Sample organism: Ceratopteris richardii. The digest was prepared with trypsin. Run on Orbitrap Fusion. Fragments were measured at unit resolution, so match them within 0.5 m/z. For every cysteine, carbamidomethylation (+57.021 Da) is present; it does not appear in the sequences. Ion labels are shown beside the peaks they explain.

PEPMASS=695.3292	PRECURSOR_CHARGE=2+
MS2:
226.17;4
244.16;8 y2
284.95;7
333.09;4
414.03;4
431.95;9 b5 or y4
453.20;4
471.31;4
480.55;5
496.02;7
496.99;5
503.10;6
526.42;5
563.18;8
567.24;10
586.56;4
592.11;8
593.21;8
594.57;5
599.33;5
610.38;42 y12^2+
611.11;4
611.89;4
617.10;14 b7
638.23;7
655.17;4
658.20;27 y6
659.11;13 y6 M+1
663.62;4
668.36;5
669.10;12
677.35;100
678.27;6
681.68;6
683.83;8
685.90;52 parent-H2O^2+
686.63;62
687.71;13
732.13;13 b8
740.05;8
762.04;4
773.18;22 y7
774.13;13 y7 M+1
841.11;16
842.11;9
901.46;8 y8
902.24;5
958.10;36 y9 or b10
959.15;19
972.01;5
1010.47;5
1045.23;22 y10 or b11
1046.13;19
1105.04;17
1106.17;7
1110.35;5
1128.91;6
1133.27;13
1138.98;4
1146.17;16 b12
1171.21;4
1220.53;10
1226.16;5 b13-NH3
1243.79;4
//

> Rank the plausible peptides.
  GLSSSGQDPESTPK | 0.99

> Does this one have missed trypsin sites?
None present.

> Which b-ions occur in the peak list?
b7, b8 and b12.